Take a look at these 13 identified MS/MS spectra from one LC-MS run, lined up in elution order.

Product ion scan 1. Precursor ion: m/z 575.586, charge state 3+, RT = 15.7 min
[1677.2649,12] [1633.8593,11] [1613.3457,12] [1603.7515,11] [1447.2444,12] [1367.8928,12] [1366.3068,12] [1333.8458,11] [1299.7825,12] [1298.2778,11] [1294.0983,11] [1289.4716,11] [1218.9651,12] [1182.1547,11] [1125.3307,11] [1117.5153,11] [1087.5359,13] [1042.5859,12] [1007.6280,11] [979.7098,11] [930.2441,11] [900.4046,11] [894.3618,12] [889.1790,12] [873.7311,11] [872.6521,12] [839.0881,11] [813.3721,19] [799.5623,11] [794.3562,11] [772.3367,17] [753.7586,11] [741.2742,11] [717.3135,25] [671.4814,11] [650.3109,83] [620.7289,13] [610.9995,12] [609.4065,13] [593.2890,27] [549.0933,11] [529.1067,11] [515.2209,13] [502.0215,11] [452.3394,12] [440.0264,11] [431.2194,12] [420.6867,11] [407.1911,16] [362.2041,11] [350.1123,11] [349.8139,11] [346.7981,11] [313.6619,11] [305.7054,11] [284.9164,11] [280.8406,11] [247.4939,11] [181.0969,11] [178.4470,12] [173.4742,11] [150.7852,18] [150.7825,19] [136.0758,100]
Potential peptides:
1) YQKEM(+15.99)ESYGGSSGASK (prob. 0.90)
Interpreted peaks:
136.08  imm. Y
650.31  y(8)
593.29  y(7)
717.31  y(14)++
813.37  y(9)
772.34  y(15)-H2O++
407.19  y(9)++
894.36  b(7)-H2O
900.40  y(10)
362.20  y(4)

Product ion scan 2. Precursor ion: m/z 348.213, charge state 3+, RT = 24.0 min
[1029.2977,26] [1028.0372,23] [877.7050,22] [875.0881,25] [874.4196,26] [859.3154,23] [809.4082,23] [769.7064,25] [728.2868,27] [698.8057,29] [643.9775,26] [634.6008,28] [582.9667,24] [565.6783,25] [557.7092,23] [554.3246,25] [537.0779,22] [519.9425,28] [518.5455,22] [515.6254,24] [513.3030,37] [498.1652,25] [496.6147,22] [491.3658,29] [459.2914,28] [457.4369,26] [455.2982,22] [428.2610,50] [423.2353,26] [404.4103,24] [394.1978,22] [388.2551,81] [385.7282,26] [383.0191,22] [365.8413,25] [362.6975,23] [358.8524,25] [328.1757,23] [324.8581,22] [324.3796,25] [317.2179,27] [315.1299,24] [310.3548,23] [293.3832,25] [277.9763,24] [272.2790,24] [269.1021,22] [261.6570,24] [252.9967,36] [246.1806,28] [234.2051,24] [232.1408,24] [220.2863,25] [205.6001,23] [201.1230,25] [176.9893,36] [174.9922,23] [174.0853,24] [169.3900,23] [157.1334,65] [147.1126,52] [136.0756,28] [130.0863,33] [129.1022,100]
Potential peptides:
1) KVVEGAAAAVK (prob. 0.99)
Interpreted peaks:
129.10  y(1)-H2O
388.26  y(4)
147.11  y(1)
513.30  b(5)
130.09  y(1)-NH3
246.18  y(2)
459.29  y(5)
317.22  y(3)

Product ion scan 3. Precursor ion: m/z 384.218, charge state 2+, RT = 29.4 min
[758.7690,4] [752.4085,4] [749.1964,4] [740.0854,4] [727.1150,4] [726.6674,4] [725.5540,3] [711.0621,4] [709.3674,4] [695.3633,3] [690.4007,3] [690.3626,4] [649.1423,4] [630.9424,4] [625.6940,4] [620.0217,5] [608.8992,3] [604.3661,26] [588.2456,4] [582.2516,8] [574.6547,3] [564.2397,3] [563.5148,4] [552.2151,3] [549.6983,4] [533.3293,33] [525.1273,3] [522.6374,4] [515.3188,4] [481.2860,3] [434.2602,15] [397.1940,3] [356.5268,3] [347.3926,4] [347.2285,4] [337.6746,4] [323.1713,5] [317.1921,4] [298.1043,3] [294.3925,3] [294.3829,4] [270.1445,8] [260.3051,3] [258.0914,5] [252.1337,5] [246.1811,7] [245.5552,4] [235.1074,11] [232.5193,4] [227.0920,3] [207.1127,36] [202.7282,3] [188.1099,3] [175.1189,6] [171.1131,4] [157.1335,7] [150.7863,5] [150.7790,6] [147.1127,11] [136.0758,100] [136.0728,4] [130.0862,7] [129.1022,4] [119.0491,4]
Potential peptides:
1) YAVSTVK (prob. 0.99)
Interpreted peaks:
136.08  imm. Y
207.11  a(2)
533.33  y(5)
604.37  y(6)
434.26  y(4)
235.11  b(2)
147.11  y(1)
130.09  y(1)-NH3
246.18  y(2)
347.23  y(3)
129.10  y(1)-H2O
515.32  y(5)-H2O
171.11  int(AV)

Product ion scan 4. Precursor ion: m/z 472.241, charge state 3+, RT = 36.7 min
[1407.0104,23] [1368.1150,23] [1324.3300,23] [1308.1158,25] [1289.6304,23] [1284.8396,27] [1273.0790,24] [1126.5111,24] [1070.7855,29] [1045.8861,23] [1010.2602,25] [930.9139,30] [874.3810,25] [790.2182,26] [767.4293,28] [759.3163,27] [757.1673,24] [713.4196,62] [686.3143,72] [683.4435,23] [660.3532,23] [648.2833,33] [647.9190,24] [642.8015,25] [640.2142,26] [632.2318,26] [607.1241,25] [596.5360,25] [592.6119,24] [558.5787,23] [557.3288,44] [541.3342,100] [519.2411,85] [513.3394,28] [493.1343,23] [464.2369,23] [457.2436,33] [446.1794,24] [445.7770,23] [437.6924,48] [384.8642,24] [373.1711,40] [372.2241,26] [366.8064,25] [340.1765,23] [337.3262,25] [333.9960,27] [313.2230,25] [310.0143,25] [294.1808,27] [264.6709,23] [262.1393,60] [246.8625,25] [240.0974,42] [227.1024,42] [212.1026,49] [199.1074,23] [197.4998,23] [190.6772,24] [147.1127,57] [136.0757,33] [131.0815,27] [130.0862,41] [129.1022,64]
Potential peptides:
1) KLAEVPEEGAEDK (prob. 0.99)
Interpreted peaks:
541.33  b(5)
519.24  y(5)
129.10  y(1)-H2O
262.14  y(2)
147.11  y(1)
437.69  y(8)++
130.09  y(1)-NH3
373.17  y(3)-H2O
648.28  y(6)
513.34  a(5)
767.43  b(7)
759.32  y(7)-H2O
313.22  b(3)
874.38  y(8)

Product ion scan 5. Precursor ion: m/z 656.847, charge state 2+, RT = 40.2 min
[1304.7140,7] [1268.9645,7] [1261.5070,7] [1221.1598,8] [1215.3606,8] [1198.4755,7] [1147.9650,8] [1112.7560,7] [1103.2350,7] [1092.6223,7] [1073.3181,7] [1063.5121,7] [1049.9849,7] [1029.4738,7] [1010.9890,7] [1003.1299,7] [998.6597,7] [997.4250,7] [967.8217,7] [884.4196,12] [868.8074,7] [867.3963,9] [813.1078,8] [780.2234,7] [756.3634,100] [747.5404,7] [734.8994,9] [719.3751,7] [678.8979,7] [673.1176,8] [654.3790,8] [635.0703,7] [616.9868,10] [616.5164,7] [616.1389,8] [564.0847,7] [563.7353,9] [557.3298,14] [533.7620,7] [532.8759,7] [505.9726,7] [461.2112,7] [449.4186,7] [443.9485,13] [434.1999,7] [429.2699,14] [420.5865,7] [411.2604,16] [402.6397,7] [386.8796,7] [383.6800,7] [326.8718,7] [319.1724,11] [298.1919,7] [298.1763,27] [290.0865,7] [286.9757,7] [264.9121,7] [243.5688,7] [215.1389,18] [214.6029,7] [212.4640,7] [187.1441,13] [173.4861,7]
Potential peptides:
1) ITTLQPQPDGSR (prob. 0.99)
Interpreted peaks:
756.36  y(7)
298.18  b(3)-H2O
215.14  b(2)
411.26  b(4)-H2O
557.33  b(5)
429.27  b(4)
187.14  a(2)
884.42  y(8)
319.17  y(3)
867.40  y(8)-NH3
654.38  b(6)
434.20  y(4)

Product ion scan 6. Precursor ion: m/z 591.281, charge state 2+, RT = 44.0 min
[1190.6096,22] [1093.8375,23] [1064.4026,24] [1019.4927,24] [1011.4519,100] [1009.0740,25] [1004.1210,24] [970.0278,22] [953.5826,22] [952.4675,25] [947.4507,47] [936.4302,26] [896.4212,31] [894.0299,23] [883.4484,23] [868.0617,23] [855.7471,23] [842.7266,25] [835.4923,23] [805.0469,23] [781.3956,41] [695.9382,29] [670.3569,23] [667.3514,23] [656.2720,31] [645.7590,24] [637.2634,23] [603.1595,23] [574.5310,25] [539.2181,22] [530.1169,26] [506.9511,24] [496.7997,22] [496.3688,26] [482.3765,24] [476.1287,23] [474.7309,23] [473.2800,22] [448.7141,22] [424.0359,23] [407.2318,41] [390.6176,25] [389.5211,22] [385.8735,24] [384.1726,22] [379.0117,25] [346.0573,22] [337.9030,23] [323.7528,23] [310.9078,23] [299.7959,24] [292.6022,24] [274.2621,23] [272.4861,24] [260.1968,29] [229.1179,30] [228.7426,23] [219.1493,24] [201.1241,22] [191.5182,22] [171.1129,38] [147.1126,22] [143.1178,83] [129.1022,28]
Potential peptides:
1) VADDNM(+15.99)IM(+15.99)IK (prob. 0.99)
Interpreted peaks:
1011.45  y(8)
143.12  a(2)
947.45  y(8)-CH4SO
781.40  y(6)
407.23  y(3)
171.11  b(2)
896.42  y(7)
260.20  y(2)
129.10  y(1)-H2O
667.35  y(5)
448.71  y(7)++
147.11  y(1)

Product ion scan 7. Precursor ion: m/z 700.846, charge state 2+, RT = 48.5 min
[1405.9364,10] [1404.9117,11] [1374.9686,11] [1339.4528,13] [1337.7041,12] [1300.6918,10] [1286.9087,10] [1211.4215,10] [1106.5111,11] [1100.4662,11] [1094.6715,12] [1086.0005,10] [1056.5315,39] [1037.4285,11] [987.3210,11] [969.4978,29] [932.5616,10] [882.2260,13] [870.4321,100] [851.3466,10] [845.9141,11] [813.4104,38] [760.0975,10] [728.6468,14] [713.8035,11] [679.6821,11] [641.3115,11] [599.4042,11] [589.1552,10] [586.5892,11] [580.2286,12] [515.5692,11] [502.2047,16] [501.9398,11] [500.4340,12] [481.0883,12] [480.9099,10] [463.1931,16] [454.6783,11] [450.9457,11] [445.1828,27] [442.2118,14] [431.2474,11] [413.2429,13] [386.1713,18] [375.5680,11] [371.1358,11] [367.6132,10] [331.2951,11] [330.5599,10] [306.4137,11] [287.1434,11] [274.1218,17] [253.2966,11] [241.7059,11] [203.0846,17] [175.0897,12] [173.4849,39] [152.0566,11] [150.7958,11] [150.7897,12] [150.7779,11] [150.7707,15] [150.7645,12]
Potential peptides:
1) MAAASVGPSPVEER (prob. 0.90)
Interpreted peaks:
870.43  y(8)
1056.53  y(10)
813.41  y(7)
969.50  y(9)
203.08  b(2)
274.12  b(3)
175.09  a(2)

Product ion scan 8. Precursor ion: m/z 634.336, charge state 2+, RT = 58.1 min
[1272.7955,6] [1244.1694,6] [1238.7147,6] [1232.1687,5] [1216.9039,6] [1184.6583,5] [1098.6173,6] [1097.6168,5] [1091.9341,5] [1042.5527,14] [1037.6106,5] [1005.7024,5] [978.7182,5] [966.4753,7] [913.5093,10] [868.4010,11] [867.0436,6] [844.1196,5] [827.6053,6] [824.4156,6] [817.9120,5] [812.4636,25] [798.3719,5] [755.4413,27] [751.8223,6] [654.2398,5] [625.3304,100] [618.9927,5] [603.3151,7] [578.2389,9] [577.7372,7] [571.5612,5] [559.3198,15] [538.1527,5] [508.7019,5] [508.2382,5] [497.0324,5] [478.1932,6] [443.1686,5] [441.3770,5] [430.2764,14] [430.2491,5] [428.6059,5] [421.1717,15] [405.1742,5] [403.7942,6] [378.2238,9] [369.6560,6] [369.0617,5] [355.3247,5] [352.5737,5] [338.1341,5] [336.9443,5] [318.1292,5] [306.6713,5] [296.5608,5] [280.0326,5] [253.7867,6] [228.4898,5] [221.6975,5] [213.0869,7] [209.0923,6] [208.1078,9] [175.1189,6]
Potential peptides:
1) QPETGPVEAALR (prob. 0.99)
Interpreted peaks:
625.33  p-H2O++
755.44  y(7)
812.46  y(8)
559.32  y(5)
1042.55  y(10)
430.28  y(4)
913.51  y(9)
208.11  b(2)-H2O
378.22  y(7)++
175.12  y(1)
209.09  b(2)-NH3
338.13  b(3)-NH3

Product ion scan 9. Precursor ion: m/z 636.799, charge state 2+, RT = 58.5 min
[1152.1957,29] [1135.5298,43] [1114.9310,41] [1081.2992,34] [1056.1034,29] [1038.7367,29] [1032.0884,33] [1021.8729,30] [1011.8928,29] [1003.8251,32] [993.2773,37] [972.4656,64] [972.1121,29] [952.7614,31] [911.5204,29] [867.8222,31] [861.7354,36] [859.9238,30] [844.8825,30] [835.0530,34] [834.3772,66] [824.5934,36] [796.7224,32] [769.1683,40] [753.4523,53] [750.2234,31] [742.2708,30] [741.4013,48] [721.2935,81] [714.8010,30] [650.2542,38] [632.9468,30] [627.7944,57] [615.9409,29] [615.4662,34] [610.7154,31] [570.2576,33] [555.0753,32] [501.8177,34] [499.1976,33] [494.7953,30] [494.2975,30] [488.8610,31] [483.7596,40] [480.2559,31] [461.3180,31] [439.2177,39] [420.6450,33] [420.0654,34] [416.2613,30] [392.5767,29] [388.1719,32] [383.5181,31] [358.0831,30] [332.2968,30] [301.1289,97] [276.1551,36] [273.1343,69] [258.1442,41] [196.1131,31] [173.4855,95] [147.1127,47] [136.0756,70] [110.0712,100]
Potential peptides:
1) HYDYAALYEK (prob. 0.99)
Interpreted peaks:
110.07  imm. H
301.13  b(2)
721.29  b(6)
136.08  imm. Y
273.13  a(2)
834.38  b(7)
972.47  y(8)
627.79  p-H2O++
147.11  y(1)
1135.53  y(9)
258.14  y(2)-H2O
439.22  y(3)
650.25  b(5)
276.16  y(2)

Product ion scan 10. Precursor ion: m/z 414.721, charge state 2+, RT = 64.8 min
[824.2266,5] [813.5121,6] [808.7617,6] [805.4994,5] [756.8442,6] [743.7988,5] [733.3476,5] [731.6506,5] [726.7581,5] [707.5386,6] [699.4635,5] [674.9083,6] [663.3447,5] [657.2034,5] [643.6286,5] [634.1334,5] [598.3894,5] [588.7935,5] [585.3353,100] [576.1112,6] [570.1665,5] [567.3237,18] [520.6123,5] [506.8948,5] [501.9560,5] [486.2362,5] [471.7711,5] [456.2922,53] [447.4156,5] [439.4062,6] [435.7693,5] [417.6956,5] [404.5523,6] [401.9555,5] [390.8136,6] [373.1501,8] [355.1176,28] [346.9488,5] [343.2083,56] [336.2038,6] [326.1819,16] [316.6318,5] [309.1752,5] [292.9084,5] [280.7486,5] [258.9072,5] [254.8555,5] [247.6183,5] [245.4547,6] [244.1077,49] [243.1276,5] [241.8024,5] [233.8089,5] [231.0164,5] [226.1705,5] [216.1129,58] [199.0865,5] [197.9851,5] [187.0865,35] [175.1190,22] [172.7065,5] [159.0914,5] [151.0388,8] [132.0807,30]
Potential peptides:
1) GWELPAR (prob. 0.95)
Interpreted peaks:
585.34  y(5)
216.11  a(2)
343.21  y(3)
456.29  y(4)
244.11  b(2)
175.12  y(1)
567.32  y(5)-H2O
326.18  y(3)-NH3
373.15  b(3)
159.09  imm. W
486.24  b(4)

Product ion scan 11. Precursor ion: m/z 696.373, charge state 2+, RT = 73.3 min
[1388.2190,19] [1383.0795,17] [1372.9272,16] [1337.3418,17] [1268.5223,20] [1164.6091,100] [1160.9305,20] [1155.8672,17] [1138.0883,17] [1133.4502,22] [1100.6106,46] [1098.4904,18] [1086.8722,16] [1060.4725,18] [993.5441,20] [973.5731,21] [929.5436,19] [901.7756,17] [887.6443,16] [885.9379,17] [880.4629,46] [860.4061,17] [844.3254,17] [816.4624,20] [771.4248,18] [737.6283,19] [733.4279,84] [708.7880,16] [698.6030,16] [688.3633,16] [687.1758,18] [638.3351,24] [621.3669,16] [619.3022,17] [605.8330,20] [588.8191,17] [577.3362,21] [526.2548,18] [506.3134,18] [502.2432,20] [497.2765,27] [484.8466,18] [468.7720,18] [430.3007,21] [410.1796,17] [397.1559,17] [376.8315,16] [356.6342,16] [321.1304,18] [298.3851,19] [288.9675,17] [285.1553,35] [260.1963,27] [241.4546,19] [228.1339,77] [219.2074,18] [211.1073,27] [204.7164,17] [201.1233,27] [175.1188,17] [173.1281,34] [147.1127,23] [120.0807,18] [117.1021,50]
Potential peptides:
1) VQGNLM(+15.99)GVM(+15.99)AVLK (prob. 0.99)
Interpreted peaks:
1164.61  y(11)
733.43  y(7)
228.13  b(2)
880.46  y(8)
1100.61  y(11)-CH4SO
285.16  b(3)
260.20  y(2)
211.11  b(2)-NH3
497.28  y(9)++
147.11  y(1)
577.34  y(5)
430.30  y(4)
816.46  y(8)-CH4SO
993.54  y(9)
929.54  y(9)-CH4SO

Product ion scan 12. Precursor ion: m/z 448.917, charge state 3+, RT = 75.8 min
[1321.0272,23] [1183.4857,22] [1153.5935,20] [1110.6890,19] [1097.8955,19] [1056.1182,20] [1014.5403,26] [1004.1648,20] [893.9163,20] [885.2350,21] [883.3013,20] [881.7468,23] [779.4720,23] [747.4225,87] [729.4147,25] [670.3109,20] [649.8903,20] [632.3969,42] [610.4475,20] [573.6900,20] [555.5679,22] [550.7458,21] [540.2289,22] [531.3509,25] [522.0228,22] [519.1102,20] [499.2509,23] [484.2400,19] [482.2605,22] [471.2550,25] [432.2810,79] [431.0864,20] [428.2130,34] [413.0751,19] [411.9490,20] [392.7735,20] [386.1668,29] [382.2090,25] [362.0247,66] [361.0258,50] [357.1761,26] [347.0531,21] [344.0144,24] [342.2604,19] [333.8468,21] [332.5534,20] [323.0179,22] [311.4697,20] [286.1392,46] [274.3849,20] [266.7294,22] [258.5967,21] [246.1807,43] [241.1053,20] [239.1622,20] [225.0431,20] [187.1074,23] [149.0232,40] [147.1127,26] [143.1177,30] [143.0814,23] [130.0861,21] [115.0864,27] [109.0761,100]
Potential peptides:
1) AAGLDAVDTVSVVK (prob. 0.99)
Interpreted peaks:
747.42  y(7)
432.28  y(4)
286.14  int(GLD)
246.18  y(2)
632.40  y(6)
428.21  b(5)
115.09  a(2)
357.18  int(AGLD)
147.11  y(1)
1014.54  y(10)-H2O
471.26  a(6)
531.35  y(5)
729.41  y(7)-H2O
499.25  b(6)
143.08  b(2)
130.09  y(1)-NH3

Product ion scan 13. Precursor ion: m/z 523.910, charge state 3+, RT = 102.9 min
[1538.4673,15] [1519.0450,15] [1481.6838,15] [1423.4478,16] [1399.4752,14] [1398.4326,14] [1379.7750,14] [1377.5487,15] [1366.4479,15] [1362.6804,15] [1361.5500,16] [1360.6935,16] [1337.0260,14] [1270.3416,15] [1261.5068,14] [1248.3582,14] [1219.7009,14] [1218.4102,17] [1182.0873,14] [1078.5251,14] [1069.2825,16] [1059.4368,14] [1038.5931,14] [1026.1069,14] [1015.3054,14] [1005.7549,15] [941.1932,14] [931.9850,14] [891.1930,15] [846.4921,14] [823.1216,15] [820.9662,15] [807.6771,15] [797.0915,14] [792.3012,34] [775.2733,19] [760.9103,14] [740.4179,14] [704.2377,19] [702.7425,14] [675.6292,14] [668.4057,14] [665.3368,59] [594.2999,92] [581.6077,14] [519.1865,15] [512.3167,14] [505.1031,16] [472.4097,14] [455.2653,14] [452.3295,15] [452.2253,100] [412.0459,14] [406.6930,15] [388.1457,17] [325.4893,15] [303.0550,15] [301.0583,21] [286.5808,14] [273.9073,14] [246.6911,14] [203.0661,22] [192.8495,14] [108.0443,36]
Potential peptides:
1) SDNAMMAALAAAGYGR (prob. 0.90)
Interpreted peaks:
452.23  y(4)
594.30  y(6)
665.34  y(7)
792.30  b(8)
203.07  b(2)
704.24  b(7)-NH3
775.27  b(8)-NH3
388.15  b(4)
519.19  b(5)

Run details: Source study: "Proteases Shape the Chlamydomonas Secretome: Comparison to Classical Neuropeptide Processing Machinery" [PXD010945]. In terms of species, the sample is from Chlamydomonas reinhardtii. Soluble secretome of mating Chlamydomonas reinhardtii gametes (plus and minus mixed) was analysed to find proteases and cleaved extracellular matrix proteins such as pherophorins. Proteins were fractionated by SDS-PAGE gel slices and identified by LC-MS/MS. Runs are replicate secretome preparations without a comparison between conditions. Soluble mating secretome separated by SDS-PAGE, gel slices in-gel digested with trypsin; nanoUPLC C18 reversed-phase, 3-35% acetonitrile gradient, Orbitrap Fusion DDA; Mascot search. Sample details: material: soluble secretome of mating gametes; extract: SDS-PAGE gel slice, tryptic digest. The digestion used trypsin. The spectra were recorded on Orbitrap Fusion.